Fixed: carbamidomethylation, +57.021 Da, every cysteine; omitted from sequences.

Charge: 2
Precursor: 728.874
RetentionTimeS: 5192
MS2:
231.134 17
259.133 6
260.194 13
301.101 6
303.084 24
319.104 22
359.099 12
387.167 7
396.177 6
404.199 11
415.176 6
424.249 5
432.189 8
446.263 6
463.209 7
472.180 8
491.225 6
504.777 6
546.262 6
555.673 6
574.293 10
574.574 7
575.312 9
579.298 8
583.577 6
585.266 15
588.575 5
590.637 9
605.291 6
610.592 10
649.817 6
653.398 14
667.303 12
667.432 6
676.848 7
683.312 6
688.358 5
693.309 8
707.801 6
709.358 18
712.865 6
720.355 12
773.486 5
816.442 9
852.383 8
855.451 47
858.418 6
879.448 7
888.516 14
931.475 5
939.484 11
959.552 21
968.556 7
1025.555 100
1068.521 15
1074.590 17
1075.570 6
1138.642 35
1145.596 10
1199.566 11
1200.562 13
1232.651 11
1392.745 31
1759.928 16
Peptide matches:
1) NGM(+15.99)IGLSDFFVLK [99%]
Elemental formula: C67H105N15O19S; Calculated monoisotopic mass: 1455.7432 Da; Backbone bonds with an ion: 5 of 12; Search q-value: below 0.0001; Protein's organism: Bos taurus; Measured neutral mass: 1455.733 Da; Stretches of unproven order: N1-M3, G5-L6, S7-D8, F9-V11, L12-K13
Fragment matches:
260.19: y_2
319.10: b_3
432.19: b_4
472.18: b_5-NH3
504.78: y_9-NH3^2
585.27: b_6-NH3
653.40: y_5
720.36: parent-NH3^2
855.45: y_7
1025.56: y_9
1138.64: y_10

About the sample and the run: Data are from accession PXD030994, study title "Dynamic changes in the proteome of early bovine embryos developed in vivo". This one is from Bos taurus. Experimental condition: strain: Holstein (donor dams); material: pooled embryos; setting: developed in vivo; time: 8-12 cell stage. The proteins had been digested by trypsin. Instrument of acquisition: timsTOF Pro.